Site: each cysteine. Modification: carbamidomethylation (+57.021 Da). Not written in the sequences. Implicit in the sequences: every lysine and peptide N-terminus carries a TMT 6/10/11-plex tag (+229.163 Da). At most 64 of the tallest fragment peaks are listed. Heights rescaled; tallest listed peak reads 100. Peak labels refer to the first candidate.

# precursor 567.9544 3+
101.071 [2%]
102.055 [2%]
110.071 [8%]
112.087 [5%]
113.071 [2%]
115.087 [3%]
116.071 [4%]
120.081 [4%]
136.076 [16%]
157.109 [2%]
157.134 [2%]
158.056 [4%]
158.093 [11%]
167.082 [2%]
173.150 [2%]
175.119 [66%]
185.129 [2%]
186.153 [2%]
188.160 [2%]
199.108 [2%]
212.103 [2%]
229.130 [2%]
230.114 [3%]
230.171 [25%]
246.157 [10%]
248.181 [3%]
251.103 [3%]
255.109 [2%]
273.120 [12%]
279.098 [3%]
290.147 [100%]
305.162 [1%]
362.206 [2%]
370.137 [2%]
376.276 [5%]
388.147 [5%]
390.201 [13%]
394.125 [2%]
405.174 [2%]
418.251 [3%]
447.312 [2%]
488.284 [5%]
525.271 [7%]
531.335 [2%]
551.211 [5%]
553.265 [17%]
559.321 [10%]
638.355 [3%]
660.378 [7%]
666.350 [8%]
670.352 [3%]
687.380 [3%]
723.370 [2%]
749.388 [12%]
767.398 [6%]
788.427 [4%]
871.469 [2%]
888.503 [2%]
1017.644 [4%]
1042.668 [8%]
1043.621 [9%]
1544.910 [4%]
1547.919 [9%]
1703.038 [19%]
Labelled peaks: imm(Q) 101.071, imm(E) 102.055, imm(R-NH3) 112.087, imm(Y) 136.076, y1-H2O 157.109, internal-AL-CO 157.134, y1-NH3 158.093, y1 175.119, internal-AL 185.129, internal-TQ-H2O 212.103, y2-NH3 229.130, internal-TQ 230.114, intact tag 230.171, y2 246.157, a1 362.206, b1 390.201, y4 488.284, a2 525.271, b2 553.265, y5 559.321, a3 638.355, b3 666.350, y6-NH3 670.352, y6 687.380, b4-H2O 749.388, b4 767.398, y7 788.427, y8-CH4SO 871.469
ID: CYLTM(+15.99)TQALEAR [near certain]
Theoretical neutral mass: 1700.8429 Da; Error: -0.9 ppm; Taxon: Homo sapiens; Residues whose order the peaks leave open: L9-E10

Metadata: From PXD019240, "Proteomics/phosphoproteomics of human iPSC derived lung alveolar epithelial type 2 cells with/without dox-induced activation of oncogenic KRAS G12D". Source organism: Homo sapiens. Experimental condition: strain: iPSC line with NKX2-1 GFP and SFTPC tdTomato reporters; material: iPSC-derived alveolar epithelial type 2 cells; genotype: doxycycline-inducible KRAS G12D in AAVS1; extract: whole proteome; tmt mix: doxycycline vs vehicle. Peptides were generated by digestion with trypsin. The instrument used was Q Exactive HF-X. Fragment m/z values are singly charged equivalents where a charge could be assigned, and as recorded otherwise.